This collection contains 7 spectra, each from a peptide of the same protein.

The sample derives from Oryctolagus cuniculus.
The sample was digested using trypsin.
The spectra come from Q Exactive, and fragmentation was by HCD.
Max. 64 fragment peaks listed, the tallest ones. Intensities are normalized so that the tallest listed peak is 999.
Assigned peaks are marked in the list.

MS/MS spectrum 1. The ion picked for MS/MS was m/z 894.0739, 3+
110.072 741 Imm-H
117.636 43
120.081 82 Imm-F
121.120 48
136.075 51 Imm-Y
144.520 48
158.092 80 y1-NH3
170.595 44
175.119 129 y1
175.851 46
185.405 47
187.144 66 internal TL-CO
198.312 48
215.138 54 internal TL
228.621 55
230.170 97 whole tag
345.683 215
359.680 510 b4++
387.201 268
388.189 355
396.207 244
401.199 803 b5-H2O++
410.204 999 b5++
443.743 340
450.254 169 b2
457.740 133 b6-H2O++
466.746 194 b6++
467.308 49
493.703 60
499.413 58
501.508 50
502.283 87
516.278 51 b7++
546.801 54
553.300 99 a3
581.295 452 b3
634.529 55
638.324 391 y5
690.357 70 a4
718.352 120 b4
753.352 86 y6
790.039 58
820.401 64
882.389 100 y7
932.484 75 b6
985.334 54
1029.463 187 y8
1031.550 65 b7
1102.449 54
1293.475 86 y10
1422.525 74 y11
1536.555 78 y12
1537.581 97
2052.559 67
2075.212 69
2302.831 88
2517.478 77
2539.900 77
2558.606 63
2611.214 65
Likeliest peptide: [TMT6plex]-YGMHTLVINEC[Methylthio]DFEDTAQYR (prob. 99%)

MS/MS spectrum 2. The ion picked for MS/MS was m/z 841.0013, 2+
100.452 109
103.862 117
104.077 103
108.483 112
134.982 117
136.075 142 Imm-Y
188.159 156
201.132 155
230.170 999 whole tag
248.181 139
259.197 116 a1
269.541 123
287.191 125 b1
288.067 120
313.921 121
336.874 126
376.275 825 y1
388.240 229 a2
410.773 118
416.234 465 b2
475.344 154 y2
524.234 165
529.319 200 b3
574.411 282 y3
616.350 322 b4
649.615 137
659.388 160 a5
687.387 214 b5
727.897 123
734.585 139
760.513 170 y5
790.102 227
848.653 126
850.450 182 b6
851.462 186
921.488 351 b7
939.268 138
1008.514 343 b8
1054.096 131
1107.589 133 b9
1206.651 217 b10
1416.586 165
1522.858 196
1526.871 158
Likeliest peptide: [TMT6plex]-GELSAYASVVVK[TMT6plex] (prob. 99%)

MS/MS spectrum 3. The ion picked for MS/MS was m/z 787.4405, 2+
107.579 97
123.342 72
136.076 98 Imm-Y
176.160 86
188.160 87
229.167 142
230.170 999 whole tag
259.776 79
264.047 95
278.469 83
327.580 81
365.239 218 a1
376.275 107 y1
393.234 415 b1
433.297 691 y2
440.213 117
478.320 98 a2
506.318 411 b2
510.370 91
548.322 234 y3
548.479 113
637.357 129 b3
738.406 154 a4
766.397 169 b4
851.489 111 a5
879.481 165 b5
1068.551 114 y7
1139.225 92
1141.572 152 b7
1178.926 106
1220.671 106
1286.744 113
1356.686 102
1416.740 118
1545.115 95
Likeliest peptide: [TMT6plex]-YIMELFDGK[TMT6plex] (prob. 99%)

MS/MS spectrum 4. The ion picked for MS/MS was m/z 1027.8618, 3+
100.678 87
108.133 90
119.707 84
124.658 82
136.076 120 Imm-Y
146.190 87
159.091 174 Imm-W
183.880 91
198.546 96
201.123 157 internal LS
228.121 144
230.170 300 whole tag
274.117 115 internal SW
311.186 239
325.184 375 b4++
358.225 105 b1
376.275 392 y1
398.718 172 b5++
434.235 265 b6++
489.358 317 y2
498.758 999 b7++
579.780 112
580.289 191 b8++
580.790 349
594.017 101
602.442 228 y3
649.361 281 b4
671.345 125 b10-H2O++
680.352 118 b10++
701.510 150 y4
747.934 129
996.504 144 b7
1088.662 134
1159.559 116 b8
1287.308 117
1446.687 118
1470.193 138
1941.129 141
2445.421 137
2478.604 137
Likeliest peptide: [TMT6plex]-QGPHFAEYLSWEVTNEC[Methylthio]NVLLK[TMT6plex] (prob. 99%)

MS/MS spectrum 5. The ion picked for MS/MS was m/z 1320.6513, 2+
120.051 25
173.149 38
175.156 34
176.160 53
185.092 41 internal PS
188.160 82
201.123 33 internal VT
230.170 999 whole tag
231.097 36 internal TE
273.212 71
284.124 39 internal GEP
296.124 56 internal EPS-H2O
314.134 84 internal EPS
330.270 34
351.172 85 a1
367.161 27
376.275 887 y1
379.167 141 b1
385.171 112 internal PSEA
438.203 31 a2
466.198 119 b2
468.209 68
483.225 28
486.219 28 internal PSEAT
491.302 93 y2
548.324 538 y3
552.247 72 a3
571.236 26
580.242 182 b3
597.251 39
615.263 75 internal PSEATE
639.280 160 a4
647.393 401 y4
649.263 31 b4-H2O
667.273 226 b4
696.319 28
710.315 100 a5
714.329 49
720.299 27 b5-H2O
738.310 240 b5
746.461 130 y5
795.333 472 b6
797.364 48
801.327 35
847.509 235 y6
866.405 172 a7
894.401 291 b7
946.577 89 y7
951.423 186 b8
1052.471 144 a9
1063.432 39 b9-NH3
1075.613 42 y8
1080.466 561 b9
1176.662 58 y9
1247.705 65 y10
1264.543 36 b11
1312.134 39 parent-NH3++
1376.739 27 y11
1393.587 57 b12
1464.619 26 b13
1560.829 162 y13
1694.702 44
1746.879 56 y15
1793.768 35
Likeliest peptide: [TMT6plex]-C[Methylthio]SNSAGVGEPSEATEVTVVGDK[TMT6plex] (prob. 99%)

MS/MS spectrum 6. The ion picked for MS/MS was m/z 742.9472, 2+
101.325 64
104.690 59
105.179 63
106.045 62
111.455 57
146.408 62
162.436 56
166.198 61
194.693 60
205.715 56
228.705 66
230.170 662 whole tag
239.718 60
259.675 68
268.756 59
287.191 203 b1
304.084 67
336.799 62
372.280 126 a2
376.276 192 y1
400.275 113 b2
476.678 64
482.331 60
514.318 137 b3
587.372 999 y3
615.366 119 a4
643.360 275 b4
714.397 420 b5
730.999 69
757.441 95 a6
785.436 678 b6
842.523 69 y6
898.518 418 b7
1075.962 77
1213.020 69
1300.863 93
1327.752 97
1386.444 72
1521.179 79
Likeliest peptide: [TMT6plex]-GLNEAAIPNK[TMT6plex] (prob. 99%)

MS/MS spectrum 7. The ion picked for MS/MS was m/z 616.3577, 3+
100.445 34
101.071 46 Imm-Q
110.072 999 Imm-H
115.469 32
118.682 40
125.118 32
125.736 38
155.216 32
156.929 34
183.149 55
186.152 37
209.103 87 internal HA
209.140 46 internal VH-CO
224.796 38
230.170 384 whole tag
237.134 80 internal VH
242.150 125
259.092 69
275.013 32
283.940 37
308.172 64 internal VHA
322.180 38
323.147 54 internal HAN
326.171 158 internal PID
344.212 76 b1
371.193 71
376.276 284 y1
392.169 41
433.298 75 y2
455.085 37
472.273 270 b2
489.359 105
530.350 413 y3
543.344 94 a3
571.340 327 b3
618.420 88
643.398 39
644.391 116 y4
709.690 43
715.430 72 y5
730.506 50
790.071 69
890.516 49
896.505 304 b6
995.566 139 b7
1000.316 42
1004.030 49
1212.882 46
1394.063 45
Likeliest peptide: [TMT6plex]-NQVPIDVHANPGK[TMT6plex] (prob. 99%)

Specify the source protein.
Myomesin-1 (MYOM1, A0A5F9DAG5).